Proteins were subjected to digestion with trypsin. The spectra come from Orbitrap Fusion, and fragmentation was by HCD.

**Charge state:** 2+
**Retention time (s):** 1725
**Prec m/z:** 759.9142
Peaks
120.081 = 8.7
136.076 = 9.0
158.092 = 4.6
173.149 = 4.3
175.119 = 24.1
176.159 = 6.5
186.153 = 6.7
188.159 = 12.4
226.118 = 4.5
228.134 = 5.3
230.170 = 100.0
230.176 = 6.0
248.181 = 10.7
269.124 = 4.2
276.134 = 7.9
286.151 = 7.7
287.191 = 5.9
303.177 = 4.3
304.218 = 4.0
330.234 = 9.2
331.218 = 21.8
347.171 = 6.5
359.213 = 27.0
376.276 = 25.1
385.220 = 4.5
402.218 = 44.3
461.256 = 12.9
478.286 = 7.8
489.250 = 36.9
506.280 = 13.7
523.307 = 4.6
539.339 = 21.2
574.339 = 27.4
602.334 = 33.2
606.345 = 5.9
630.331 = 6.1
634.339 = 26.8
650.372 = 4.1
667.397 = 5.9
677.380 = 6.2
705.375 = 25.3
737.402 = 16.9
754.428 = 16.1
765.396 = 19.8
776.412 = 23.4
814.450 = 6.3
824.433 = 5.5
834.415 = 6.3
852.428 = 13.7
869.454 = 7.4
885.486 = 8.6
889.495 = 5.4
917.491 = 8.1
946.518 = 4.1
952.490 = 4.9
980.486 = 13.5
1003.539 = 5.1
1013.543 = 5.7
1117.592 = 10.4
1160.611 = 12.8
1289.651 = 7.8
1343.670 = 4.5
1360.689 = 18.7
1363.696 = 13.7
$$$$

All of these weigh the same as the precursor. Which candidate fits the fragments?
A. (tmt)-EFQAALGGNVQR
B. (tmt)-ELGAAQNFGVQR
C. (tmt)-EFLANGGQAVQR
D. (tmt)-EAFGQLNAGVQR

The answer is A, (tmt)-EFQAALGGNVQR. b and y ions matched to peaks: 16 for A, 6 for B, 7 for C and 7 for D.

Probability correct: 99%
Peaks accounted for: 175.119 = y(1), 303.177 = y(2), 630.331 = y(6), 814.450 = y(8), 885.486 = y(9), 1013.543 = y(10), 1160.611 = y(11), 359.213 = b(1), 506.280 = b(2), 634.339 = b(3), 705.375 = b(4), 776.412 = b(5), 889.495 = b(6), 946.518 = b(7), 1003.539 = b(8), 1117.592 = b(9), 158.092 = y(1)-NH3, 286.151 = y(2)-NH3, 385.220 = y(3)-NH3, 331.218 = a(1), 478.286 = a(2), 606.345 = a(3), 677.380 = a(4), 228.134 = internal LGG, 347.171 = internal FQA, 120.081 = F immonium, 230.170 = intact tag